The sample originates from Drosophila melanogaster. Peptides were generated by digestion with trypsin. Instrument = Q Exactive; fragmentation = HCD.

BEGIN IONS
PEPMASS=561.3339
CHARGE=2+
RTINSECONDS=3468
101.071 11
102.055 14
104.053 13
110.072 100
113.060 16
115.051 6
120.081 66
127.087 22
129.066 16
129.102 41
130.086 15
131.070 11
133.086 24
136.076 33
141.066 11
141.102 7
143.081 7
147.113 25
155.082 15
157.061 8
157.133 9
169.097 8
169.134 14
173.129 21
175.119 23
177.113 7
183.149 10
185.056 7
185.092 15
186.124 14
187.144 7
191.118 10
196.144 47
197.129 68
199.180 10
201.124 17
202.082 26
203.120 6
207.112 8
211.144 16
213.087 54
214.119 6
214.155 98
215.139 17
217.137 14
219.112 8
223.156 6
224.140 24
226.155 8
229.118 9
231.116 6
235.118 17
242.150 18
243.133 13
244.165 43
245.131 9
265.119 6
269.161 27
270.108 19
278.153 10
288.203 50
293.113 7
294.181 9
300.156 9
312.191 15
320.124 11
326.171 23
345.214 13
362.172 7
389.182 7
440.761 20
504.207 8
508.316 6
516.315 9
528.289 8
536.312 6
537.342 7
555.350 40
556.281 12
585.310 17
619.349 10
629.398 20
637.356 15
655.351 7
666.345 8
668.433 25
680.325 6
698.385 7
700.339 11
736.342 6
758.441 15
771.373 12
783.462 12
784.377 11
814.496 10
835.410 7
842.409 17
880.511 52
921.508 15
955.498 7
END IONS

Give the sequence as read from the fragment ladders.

The precursor has m/z 561.3339 and charge 2+, which gives a neutral mass of 1120.653 Da.

The y ladder begins at 19.018 (water plus a proton) and is read from the C-terminus:
y1 147.113: +128.095 = K
y2 244.165: +97.052 = P
y3 345.214: +101.049 = T
y5 555.350: +210.136 = tentatively L/I + P, order unknown
y6 668.433: +113.083 = L/I
y7 783.462: +115.029 = D
y8 880.511: +97.049 = P
The last y ion falls 241.15 short of MH+, which corresponds to tentatively L/I + Q, order unknown

These steps get as far as <241.15>PDL<210.136>TPK, leaving the gaps open. Each L may be isoleucine.

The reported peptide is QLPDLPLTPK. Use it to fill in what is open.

- QL: calculated 241.143, observed 241.15
- PL: calculated 210.137, observed 210.136
Peptide mass: 1120.649 Da (calculated).

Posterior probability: 99%
Fragment ions: a2 at 214.155; y8 at 880.511; y2 at 244.165; y1-H2O at 129.102; y5 at 555.350; y6 at 668.433; y1 at 147.113; b2-H2O at 224.140; LPD internal at 326.171; y8(2+) at 440.761; b2 at 242.150; PLT internal at 312.191; y1-NH3 at 130.086; PDLPLT internal at 637.356; y3 at 345.214; y7 at 783.462; a1 at 101.071; PLT-H2O internal at 294.181; y2-H2O at 226.155; y5-H2O at 537.342